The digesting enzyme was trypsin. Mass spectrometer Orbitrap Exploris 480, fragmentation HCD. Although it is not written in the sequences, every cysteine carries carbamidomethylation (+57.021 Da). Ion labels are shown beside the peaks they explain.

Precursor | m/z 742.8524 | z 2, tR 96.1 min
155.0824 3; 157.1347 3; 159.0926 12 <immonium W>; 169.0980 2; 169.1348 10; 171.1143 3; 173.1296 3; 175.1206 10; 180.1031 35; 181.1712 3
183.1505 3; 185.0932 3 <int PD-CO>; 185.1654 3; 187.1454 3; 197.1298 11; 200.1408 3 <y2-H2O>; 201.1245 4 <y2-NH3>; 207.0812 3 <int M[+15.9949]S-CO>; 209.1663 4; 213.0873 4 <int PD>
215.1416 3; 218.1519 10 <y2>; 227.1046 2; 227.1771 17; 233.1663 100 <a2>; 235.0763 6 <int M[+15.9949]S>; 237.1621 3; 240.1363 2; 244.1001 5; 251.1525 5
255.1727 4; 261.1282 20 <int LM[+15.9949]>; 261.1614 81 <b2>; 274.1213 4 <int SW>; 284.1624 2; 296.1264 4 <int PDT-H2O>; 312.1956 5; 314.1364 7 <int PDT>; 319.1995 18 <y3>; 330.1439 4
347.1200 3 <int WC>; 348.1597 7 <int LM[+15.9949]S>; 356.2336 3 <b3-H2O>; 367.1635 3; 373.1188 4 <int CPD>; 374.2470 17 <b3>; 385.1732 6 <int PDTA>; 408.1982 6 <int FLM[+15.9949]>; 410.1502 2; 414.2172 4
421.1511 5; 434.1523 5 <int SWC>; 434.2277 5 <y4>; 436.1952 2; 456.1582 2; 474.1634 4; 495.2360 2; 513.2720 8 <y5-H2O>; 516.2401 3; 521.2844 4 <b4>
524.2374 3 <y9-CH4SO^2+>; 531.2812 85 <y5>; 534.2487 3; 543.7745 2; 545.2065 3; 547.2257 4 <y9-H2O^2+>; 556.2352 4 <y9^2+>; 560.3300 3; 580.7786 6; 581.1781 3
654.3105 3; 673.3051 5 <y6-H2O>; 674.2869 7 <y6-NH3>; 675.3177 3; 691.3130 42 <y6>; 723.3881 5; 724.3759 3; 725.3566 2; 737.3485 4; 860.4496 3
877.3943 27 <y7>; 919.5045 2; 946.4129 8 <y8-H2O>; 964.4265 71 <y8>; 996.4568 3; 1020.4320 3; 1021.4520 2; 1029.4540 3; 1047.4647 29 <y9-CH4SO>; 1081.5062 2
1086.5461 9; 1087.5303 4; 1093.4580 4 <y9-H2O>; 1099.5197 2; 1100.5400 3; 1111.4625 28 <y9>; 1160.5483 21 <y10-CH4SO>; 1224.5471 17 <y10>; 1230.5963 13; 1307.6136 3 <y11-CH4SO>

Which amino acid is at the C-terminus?
That is lysine (K).

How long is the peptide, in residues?
12 residues in total.

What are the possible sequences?
LFLM[+15.9949]SWCPDTAK (confident, 99%)

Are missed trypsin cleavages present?
No missed sites.

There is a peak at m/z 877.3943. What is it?
m/z 877.3943 is assigned as y7, that is, the last 7 residues (WCPDTAK), charge 1+.